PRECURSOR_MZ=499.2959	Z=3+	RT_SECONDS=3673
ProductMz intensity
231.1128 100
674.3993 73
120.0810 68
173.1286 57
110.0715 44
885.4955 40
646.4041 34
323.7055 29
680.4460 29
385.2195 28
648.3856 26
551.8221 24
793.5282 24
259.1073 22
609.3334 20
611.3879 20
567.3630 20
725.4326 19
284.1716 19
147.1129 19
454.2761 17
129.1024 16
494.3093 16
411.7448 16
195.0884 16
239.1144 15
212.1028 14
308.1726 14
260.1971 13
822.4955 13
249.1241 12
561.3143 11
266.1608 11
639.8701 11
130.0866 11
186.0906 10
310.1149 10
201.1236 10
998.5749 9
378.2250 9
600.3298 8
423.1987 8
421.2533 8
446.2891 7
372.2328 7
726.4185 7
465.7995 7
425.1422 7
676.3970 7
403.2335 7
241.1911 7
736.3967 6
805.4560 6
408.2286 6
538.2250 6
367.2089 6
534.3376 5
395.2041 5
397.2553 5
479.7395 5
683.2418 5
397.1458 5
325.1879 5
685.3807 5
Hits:
  SLFRGLPNLITHK, 0.99
Modifications: none
Formula: C69H114N20O17
Precursor mass error: -0.8 ppm
Measured neutral mass: 1494.866 Da
Order not fixed by the main ion series: S1-L2, F3-G5
Annotation: y1 147.1129 | y2 284.1716 | y3 385.2195 | y5 611.3879 | y6 725.4326 | y7(2+) 411.7448 | y11(2+) 648.3856 | b2 201.1236 | b5 561.3143 | b6 674.3993 | b8 885.4955 | b9 998.5749 | y1-H2O 129.1024 | y1-NH3 130.0866 | y2-H2O 266.1608 | y3-H2O 367.2089 | y7-NH3 805.4560 | y7-NH3(2+) 403.2335 | y11-NH3(2+) 639.8701 | a2 173.1286 | a6 646.4041 | int PN 212.1028 | int TH 239.1144 | int LPN 325.1879 | Imm-H 110.0715 | Imm-F 120.0810

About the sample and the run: Sample organism: Homo sapiens. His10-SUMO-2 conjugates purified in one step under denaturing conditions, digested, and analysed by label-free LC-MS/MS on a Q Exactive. Sample details: strain: U2OS; treatment: hydroxyurea; time: 2 h; extract: His10-SUMO-2 conjugate purification (denaturing). Digestion of the proteins employed trypsin. Fragmentation: HCD.